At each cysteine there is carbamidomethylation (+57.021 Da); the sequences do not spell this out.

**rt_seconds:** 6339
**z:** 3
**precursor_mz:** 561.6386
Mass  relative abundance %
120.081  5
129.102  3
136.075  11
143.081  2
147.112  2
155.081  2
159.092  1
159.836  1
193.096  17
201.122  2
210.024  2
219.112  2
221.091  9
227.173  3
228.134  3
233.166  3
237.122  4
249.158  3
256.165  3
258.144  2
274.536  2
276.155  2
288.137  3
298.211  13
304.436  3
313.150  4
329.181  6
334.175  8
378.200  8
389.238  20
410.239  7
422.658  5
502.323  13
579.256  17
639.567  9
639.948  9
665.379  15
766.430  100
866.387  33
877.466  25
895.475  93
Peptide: GYIVGANIETYLLEK
Estimated probability: 0.99
Modified residues: none
Chemical formula: C78H123N17O24
Precursor mass error: +0.8 ppm
Matched intensity: 70%
Bond coverage: 9 of 14
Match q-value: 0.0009
Precursor neutral mass: 1681.894 Da
Cleavage: one end was not made by the enzyme
Order taken from the database: G1-Y2, V4-I8
Assignments:
129.102 y1-H2O
136.075 Imm-Y
147.112 y1
193.096 a2
221.091 b2
227.173 int(LL)
228.134 int(NI)
258.144 y2-H2O
276.155 y2
334.175 b3
378.200 int(TYL)
389.238 y3
502.323 y4
665.379 y5
766.430 y6
877.466 y7-H2O
895.475 y7

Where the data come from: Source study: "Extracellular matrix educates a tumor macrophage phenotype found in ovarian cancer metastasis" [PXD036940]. The sample comes from Homo sapiens. Experimental condition: clinical group: ovarian cancer metastasis; extract: ECM enrichment, urea solubilization, trypsin digest. The protein sample was treated with trypsin for digestion. The data come from Q Exactive.